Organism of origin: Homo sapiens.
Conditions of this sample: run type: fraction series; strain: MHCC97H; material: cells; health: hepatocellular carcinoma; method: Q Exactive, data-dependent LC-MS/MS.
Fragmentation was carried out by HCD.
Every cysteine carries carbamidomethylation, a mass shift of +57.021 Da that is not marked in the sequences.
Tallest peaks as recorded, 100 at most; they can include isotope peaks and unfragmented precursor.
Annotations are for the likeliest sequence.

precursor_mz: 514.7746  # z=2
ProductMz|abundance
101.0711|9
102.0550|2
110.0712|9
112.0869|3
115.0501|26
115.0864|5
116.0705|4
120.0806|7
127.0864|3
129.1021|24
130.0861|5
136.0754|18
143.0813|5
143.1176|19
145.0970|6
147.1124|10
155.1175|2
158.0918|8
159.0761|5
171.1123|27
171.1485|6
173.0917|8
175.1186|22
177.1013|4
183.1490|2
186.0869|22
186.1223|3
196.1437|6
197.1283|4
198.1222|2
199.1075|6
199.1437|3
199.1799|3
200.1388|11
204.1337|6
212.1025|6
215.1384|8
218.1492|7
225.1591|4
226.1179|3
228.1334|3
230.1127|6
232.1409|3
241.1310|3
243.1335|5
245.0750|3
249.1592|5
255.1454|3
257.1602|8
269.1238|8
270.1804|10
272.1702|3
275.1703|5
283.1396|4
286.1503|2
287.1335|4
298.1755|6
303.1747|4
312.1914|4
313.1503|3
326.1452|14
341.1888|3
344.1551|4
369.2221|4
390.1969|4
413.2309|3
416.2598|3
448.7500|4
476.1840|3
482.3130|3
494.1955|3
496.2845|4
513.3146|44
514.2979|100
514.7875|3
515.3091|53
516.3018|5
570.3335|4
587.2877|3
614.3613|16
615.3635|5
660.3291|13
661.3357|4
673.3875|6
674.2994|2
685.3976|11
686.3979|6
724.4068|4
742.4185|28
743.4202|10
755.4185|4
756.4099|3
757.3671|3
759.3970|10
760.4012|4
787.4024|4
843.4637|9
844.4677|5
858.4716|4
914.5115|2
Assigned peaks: y1 (175.1186); y2 (232.1409); y3 (303.1747); y4 (416.2598); y5^2 (257.1602); y6 (614.3613); y7 (685.3976); y8 (742.4185); y9 (843.4637); y10 (914.5115); b1 (115.0501); b2 (186.0869); b3 (287.1335); b4 (344.1551); y3-17 (286.1503); y5-17 (496.2845); y8-18 (724.4068); y9-18^2 (413.2309); y10-18^2 (448.7500); b3-18 (269.1238); b4-18 (326.1452); a2 (158.0918); internal-ATG-18 (212.1025); internal-ATG (230.1127); internal-TPI (312.1914); imm R-17 (112.0869); y6 M+1 (615.3635); y7 M+1 (686.3979); y8 M+1 (743.4202); y9 M+1 (844.4677)
Ranking:
1. (carb)-AATGATPIAGR (0.90)
Elemental formula: C42H73N15O15
Calculated mass: 1027.5411 Da
Share of listed intensity explained: 30%
Residues the ladder does not order: none